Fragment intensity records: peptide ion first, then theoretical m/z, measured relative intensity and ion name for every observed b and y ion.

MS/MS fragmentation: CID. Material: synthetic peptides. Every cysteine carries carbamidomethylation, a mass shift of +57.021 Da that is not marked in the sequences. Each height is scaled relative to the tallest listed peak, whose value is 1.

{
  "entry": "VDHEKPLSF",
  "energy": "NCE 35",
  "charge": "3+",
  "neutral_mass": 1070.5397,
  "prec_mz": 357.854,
  "peak_mz": [166.086, 241.106, 253.118, 305.153, 352.162, 410.222, 429.229, 453.738, 463.255, 481.204, 486.743, 720.393],
  "I": [0.48, 0.01, 0.11, 0.03, 0.24, 0.26, 0.02, 1.00, 0.17, 0.03, 0.68, 0.01],
  "ion": ["y1", "b4^2", "y2", "b5^2", "b3", "b7^2", "y7^2", "b8^2", "y4", "b4", "y8^2", "y6"]
}

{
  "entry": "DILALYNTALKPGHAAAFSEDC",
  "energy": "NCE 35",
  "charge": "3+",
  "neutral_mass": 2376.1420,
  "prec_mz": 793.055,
  "peak_mz": [229.118, 294.075, 342.202, 413.239, 423.118, 510.150, 526.324, 581.235, 608.850, 645.283, 657.218, 685.888, 689.387, 701.825, 728.256, 737.343, 754.417, 825.454, 844.888, 860.973, 870.330, 904.477, 926.420, 934.507, 975.515, 978.023, 982.962, 1018.481, 1042.544, 1075.023, 1088.599, 1100.058, 1161.463, 1216.694],
  "I": [0.01, 0.10, 0.04, 0.07, 0.02, 0.09, 0.06, 0.06, 0.02, 0.12, 0.07, 0.01, 0.05, 0.02, 0.07, 0.04, 0.02, 0.08, 0.04, 0.17, 0.01, 0.02, 0.38, 0.60, 0.04, 0.18, 0.27, 0.30, 0.78, 0.33, 0.09, 1.00, 0.07, 0.02],
  "ion": ["b2", "y2", "b3", "b4", "y3", "y4", "b5", "y11^2", "b11^2", "y12^2", "y5", "b13^2", "b6", "y13^2", "y6", "y14^2", "b14^2", "b16^2", "y16^2", "b17^2", "y8", "b8", "y17^2", "b18^2", "b9", "b19^2", "y18^2", "y19^2", "b20^2", "y20^2", "b10", "b21^2", "y11", "b11"]
}

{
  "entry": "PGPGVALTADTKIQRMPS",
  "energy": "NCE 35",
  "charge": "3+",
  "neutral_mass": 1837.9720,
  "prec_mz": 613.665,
  "peak_mz": [203.103, 309.156, 334.143, 366.197, 408.224, 430.245, 479.261, 480.768, 490.244, 538.282, 554.803, 573.800, 592.345, 618.303, 624.324, 675.375, 680.866, 693.393, 716.385, 731.387, 753.425, 764.430, 765.919, 794.430, 818.946, 842.956, 859.482, 867.472, 871.467, 879.457, 960.530, 980.505, 1075.556, 1108.600],
  "I": [0.06, 0.04, 0.01, 0.03, 0.12, 0.04, 0.06, 1.00, 0.07, 0.06, 0.04, 0.08, 0.08, 0.07, 0.12, 0.04, 0.25, 0.04, 0.79, 0.31, 0.06, 0.03, 0.18, 0.29, 0.17, 0.72, 0.04, 0.04, 0.65, 0.32, 0.06, 0.03, 0.03, 0.01],
  "ion": ["y2", "b4", "y3", "y6^2", "b5", "y7^2", "b6", "y8^2", "y4", "y9^2", "b12^2", "y10^2", "b7", "y5", "y11^2", "b14^2", "y12^2", "b8", "y13^2", "y6", "b15^2", "b9", "y14^2", "y15^2", "b16^2", "y16^2", "y7", "b17^2", "y17^2", "b10", "y8", "b11", "y9", "b12"]
}

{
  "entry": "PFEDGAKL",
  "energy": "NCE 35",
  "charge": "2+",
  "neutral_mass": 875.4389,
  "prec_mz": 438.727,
  "peak_mz": [132.102, 245.128, 260.197, 316.666, 331.234, 373.179, 374.171, 388.255, 390.200, 489.198, 503.282, 546.219, 617.257, 632.325, 745.352, 779.393],
  "I": [0.05, 0.40, 0.13, 0.01, 0.03, 0.11, 0.31, 0.41, 0.03, 0.48, 0.25, 0.03, 0.42, 1.00, 0.26, 0.43],
  "ion": ["y1", "b2", "y2", "y6^2", "y3", "b7^2", "b3", "y4", "y7^2", "b4", "y5", "b5", "b6", "y6", "b7", "y7"]
}

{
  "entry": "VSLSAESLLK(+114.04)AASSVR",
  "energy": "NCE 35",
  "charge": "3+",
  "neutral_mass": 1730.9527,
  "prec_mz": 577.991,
  "peak_mz": [175.119, 187.108, 260.148, 274.187, 300.192, 361.219, 387.224, 416.735, 448.251, 458.261, 473.277, 519.289, 529.819, 571.824, 587.304, 590.326, 607.343, 637.857, 642.862, 673.375, 674.336, 686.378, 716.891, 729.894, 773.433, 779.428, 787.420, 816.949, 832.464, 900.504, 945.548],
  "I": [0.05, 0.10, 0.02, 0.03, 0.06, 0.28, 0.08, 0.18, 0.68, 0.05, 0.12, 0.34, 0.14, 0.04, 0.08, 0.29, 0.12, 0.16, 0.11, 0.40, 0.15, 0.20, 0.68, 0.07, 1.00, 0.04, 0.07, 0.48, 0.06, 0.10, 0.02],
  "ion": ["y1", "b2", "y5^2", "y2", "b3", "y3", "b4", "y7^2", "y4", "b5", "y8^2", "y5", "y9^2", "b10^2", "b6", "y6", "b11^2", "y11^2", "b12^2", "y12^2", "b7", "b13^2", "y13^2", "b14^2", "y14^2", "b15^2", "b8", "y15^2", "y7", "b9", "y8"]
}

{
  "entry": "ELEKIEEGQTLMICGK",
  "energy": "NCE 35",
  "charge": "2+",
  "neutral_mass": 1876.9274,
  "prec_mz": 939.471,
  "peak_mz": [364.165, 372.177, 475.744, 477.249, 500.271, 528.764, 579.288, 608.289, 613.356, 633.297, 689.839, 721.374, 742.398, 753.886, 757.892, 818.408, 822.421, 866.418, 871.441, 874.950, 928.462, 1007.501, 1056.521, 1136.544, 1157.568, 1265.586, 1270.652, 1378.671, 1401.693, 1506.766, 1514.777, 1674.808],
  "I": [0.26, 0.03, 0.03, 0.23, 0.11, 0.06, 0.06, 0.29, 0.20, 0.06, 0.09, 0.14, 0.14, 0.40, 0.06, 0.37, 1.00, 0.11, 0.29, 0.43, 0.06, 0.74, 0.06, 0.46, 0.14, 0.94, 0.14, 0.34, 0.17, 0.03, 0.14, 0.06],
  "ion": ["y3", "b3", "y8^2", "y4", "b4", "b9^2", "b10^2", "y5", "b5", "y11^2", "y12^2", "y6", "b6", "y13^2", "b13^2", "y14^2", "y7", "b15^2", "b7", "y15^2", "b8", "y9", "b9", "y10", "b10", "y11", "b11", "y12", "b12", "y13", "b13", "b14"]
}

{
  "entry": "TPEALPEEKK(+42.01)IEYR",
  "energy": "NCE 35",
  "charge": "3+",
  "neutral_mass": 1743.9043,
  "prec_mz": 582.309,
  "peak_mz": [199.108, 328.150, 338.182, 375.711, 399.187, 439.758, 467.225, 504.280, 512.271, 568.801, 617.327, 639.851, 673.869, 704.372, 709.388, 738.367, 750.414, 773.909, 822.436, 867.409, 878.509, 995.504, 1007.552, 1233.647],
  "I": [0.06, 0.05, 0.29, 0.04, 0.08, 0.06, 0.09, 0.30, 0.16, 0.03, 1.00, 0.03, 0.23, 0.06, 0.34, 0.10, 0.11, 0.75, 0.15, 0.03, 0.03, 0.01, 0.01, 0.01],
  "ion": ["b2", "b3", "y2", "y5^2", "b4", "y6^2", "y3", "y7^2", "b5", "y8^2", "y9^2", "b11^2", "y10^2", "b12^2", "y11^2", "b7", "y5", "y12^2", "y13^2", "b8", "y6", "b9", "y7", "y9"]
}

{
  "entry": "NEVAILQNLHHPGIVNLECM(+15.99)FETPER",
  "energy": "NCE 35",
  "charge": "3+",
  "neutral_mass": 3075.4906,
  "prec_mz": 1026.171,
  "peak_mz": [343.161, 401.214, 414.198, 502.262, 527.282, 631.305, 640.366, 712.376, 768.425, 770.842, 778.373, 818.452, 827.384, 855.895, 875.473, 882.468, 904.421, 925.408, 932.015, 972.951, 995.552, 996.537, 1041.480, 1076.552, 1085.439, 1098.022, 1132.611, 1150.070, 1155.044, 1214.482, 1219.073, 1223.604, 1269.670, 1275.615, 1288.125, 1327.566, 1332.157, 1338.649, 1366.723, 1367.676, 1417.210, 1423.744, 1441.609, 1451.697, 1536.828, 1540.677, 1635.897, 1653.761, 1710.783, 1807.835],
  "I": [0.17, 0.17, 0.15, 0.28, 0.09, 0.09, 0.07, 0.09, 0.22, 0.04, 0.15, 0.43, 0.04, 0.02, 0.35, 0.13, 0.72, 0.09, 0.43, 0.43, 0.15, 0.48, 0.13, 0.11, 0.24, 0.11, 0.20, 0.17, 0.33, 0.28, 0.41, 0.17, 0.61, 1.00, 0.39, 0.20, 0.54, 0.39, 0.07, 0.87, 0.30, 0.04, 0.28, 0.15, 0.02, 0.17, 0.04, 0.02, 0.02, 0.13],
  "ion": ["b3", "y3", "b4", "y4", "b5", "y5", "b6", "b13^2", "b7", "y12^2", "y6", "b15^2", "y13^2", "y14^2", "b16^2", "b8", "y15^2", "y7", "b17^2", "y16^2", "b9", "b18^2", "y17^2", "b19^2", "y8", "y18^2", "b10", "b20^2", "y19^2", "y9", "y20^2", "b21^2", "b11", "y21^2", "b22^2", "y10", "y22^2", "b23^2", "b12", "y23^2", "y24^2", "b13", "y11", "b25^2", "b14", "y12", "b15", "y13", "y14", "y15"]
}

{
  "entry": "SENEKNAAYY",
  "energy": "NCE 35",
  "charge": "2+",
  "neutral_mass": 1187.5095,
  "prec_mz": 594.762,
  "peak_mz": [182.081, 217.082, 331.125, 345.145, 416.182, 422.693, 460.167, 486.725, 487.219, 504.225, 702.305, 729.357, 773.342, 844.380, 858.399, 972.442, 1007.443],
  "I": [0.15, 0.06, 0.01, 0.64, 0.05, 0.07, 0.14, 0.16, 0.10, 1.00, 0.03, 0.08, 0.12, 0.98, 0.04, 0.16, 0.69],
  "ion": ["y1", "b2", "b3", "y2", "y3", "b8^2", "b4", "y8^2", "y4", "b9^2", "b6", "y6", "b7", "b8", "y7", "y8", "b9"]
}

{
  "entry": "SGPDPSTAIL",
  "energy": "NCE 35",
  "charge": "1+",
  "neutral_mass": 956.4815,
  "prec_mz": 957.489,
  "peak_mz": [357.140, 541.225, 601.356, 642.273, 713.310, 813.435, 826.394, 870.457],
  "I": [0.04, 0.04, 0.31, 0.09, 0.35, 0.10, 1.00, 0.01],
  "ion": ["b4", "b6", "y6", "b7", "b8", "y8", "b9", "y9"]
}